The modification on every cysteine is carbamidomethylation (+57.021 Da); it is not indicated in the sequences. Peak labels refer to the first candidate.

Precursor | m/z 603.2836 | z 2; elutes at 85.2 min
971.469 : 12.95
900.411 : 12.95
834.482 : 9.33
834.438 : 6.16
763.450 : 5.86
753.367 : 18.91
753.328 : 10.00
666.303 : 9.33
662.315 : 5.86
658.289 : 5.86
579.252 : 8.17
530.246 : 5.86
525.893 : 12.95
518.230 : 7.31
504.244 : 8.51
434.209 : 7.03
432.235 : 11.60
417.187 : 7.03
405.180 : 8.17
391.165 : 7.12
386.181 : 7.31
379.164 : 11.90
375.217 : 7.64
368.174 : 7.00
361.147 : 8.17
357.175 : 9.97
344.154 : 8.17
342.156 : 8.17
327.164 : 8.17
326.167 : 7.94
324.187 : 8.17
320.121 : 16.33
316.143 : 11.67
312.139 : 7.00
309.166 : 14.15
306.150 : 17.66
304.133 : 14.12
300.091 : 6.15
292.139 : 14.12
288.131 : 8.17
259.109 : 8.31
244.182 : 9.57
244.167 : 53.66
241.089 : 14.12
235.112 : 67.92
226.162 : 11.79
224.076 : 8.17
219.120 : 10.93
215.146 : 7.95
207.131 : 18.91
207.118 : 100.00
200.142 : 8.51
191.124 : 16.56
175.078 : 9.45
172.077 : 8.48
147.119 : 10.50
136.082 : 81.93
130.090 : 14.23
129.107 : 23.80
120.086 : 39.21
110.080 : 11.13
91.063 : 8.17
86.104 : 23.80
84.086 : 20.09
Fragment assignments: {"147.119": "y1", "244.167": "y2", "375.217": "y3", "432.235": "y4", "666.303": "y6", "753.367": "y7", "900.411": "y8", "971.469": "y9", "235.112": "b2", "306.150": "b3", "130.090": "y1-NH3", "226.162": "y2-H2O", "368.174": "y7-H2O^2+", "288.131": "b3-H2O", "207.118": "a2", "379.164": "internal SSFG"}
Proposed peptide: AYAFSSFGMPK
How sure: confident, 99%
Modified residues: none | Calculated mass: 1204.5587 Da | Precursor mass error: -5.0 ppm | Share of listed intensity explained: 39% | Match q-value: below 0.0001 | From protein: GTPase Der (der, O25505) | Protein positions: 134-144 | Residues whose order the peaks leave open: A1-Y2, S6-F7

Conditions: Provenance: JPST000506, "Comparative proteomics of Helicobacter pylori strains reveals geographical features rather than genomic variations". Sample conditions: organism: Helicobacter pylori. Cleavage enzyme: trypsin.